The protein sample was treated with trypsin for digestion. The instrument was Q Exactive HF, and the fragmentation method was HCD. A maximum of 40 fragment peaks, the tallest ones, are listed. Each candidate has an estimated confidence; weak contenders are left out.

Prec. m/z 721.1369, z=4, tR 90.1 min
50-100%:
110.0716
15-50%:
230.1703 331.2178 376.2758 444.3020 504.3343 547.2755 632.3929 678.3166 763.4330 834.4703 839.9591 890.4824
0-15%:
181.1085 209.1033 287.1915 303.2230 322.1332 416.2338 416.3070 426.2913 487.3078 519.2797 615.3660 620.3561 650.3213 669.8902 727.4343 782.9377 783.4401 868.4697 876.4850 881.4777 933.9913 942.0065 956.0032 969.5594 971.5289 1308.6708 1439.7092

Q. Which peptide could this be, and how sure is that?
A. (+229.16)-TIPWLENRVPENTMHAMQQK(+229.16)
Chance of being right: 99%

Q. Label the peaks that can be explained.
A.
mz,ion
110.0716,Imm-H
181.1085,int. HA-CO
209.1033,int. HA
230.1703,tag ion
303.2230,a(1)
331.2178,b(1)
376.2758,y(1)
416.3070,a(2)
426.2913,b(2)-H2O
444.3020,b(2)
487.3078,y(2)-NH3
504.3343,y(2)
615.3660,y(3)-NH3
620.3561,b(8)++
632.3929,y(3)
669.8902,b(9)++
727.4343,b(4)
763.4330,y(4)
782.9377,b(11)++
783.4401,b(11)++ M+1
834.4703,y(5)
839.9591,b(12)++
881.4777,b(13)-H2O++
890.4824,b(13)++
956.0032,b(14)++
969.5594,b(6)
971.5289,y(6)

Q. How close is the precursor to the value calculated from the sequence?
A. The computed m/z is 721.1359; the error is therefore +1.4 ppm.

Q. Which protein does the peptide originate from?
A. Alpha-actinin-1 (ACTN1, P12814), residues 293 to 312.